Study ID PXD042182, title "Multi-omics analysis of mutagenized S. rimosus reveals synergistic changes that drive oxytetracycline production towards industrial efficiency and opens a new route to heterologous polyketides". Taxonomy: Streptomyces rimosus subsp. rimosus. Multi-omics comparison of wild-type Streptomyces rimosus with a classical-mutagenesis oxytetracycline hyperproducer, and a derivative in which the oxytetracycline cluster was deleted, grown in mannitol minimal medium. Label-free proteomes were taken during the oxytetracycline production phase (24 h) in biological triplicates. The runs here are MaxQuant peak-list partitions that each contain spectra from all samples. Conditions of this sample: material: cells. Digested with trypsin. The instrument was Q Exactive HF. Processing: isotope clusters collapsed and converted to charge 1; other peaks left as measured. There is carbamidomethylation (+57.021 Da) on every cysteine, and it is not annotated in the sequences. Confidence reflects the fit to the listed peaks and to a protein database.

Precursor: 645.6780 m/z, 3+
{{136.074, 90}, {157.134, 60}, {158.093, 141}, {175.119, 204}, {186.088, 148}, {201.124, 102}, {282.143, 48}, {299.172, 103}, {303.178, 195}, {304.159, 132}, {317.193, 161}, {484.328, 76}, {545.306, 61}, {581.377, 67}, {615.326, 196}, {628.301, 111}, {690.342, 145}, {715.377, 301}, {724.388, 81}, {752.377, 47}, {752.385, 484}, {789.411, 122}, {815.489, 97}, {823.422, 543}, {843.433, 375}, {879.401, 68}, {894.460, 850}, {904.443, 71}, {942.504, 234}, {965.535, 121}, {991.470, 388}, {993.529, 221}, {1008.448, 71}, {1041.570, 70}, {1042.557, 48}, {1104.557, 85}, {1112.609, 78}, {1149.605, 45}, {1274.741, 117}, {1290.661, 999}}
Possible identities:
#1 RPDVFHAAVVGAPVTDQR (99%)
Modifications: none
Calculated mass: 1934.0122 Da
Explained intensity: 56%
Cleavages seen: 9 of 17
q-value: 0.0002
From protein: Prolyl tripeptidyl peptidase (ptpA1, A0ABY3Z0H3)
Location: 595-612
Taxon: Streptomyces rimosus
Precursor neutral mass: 1934.012 Da
Order not fixed by the main ion series: R1-F5, G11-A12, P13-D16
Ion assignments: y1-NH3 158.093; y1 175.119; int. VT 201.124; y2 303.178; b5 615.326; y6 715.377; a6 724.388; b6 752.385; b7 823.422; y8 843.433; b8 894.460; y9 942.504; a9 965.535; b9 993.529; y10 1041.570; y11 1112.609